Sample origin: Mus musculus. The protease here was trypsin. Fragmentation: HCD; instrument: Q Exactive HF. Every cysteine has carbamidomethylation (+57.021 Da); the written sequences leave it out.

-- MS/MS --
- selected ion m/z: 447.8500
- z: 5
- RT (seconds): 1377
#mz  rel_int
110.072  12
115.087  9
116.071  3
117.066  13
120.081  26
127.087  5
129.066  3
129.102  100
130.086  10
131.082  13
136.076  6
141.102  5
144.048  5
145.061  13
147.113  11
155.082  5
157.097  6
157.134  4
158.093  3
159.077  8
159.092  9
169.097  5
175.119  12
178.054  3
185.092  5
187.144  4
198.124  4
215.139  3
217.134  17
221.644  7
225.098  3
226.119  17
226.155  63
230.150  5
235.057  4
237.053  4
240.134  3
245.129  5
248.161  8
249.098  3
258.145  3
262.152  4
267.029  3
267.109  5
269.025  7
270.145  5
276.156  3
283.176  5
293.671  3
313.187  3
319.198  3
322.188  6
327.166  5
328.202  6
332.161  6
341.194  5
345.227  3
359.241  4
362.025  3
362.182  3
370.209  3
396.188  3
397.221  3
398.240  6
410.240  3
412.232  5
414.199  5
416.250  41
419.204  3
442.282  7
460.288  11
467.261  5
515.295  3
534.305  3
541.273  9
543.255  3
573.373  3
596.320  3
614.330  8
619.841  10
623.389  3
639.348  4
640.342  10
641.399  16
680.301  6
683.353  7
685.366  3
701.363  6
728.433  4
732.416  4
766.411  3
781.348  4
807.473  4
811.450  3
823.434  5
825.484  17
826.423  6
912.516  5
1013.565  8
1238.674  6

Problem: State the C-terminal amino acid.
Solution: Lysine, symbol K.

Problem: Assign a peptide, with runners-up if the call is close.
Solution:
1) SGPKPFSAPKPQTSPSPKPATK: 99%

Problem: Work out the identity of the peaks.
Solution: 116.071: y2-NH3++; 117.066: a2+; 120.081: Imm-F; 129.102: y1-H2O+; 130.086: y1-NH3+; 145.061: b2+; 147.113: y1+; 230.150: y2-H2O+; 248.161: y2+; 270.145: PAT internal; 283.176: GPK internal; 313.187: SPK internal; 319.198: y3+; 327.166: PQT internal; 332.161: PFS internal; 370.209: b4+; 398.240: y4-H2O+; 410.240: PSPK internal; 414.199: PQTS internal; 416.250: y4+; 467.261: b5+; 596.320: b6-H2O+; 614.330: b6+; 619.841: y12++; 623.389: y6-H2O+; 639.348: PKPQTS internal; 641.399: y6+; 683.353: b7-H2O+; 701.363: b7+; 728.433: y7+; 732.416: y14++; 807.473: y8-H2O+; 811.450: y16++; 825.484: y8+; 912.516: y9+; 1013.565: y10+; 1238.674: y12+
Probable co-eluting peptide: ASNGDAWVEAHGK/3 at m/z 447.88, with 159.077: b2+; 341.194: y3+; 412.232: y4+; 541.273: y5+; 640.342: y6+; 826.423: y7+